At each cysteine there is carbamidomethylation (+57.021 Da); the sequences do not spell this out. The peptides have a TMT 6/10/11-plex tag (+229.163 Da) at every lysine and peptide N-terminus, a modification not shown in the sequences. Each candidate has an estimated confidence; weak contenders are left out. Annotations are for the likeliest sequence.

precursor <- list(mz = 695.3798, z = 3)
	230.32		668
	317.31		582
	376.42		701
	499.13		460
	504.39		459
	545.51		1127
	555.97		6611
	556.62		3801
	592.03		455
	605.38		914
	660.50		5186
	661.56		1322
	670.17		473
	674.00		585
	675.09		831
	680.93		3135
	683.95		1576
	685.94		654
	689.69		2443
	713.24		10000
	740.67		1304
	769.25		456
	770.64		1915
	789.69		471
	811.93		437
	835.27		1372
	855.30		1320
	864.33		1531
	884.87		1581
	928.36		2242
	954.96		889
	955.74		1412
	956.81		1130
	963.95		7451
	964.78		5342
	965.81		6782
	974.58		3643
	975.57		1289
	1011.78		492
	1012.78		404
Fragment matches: none
Ranked matches: unknown
Observed mass: 2083.118 Da

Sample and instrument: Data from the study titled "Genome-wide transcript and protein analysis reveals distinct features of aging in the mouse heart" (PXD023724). Species: Mus musculus. enzyme=trypsin. Tandem mass spectra were obtained on Orbitrap Fusion by means of CID fragmentation. Expect fragment mass errors of up to 0.5 m/z.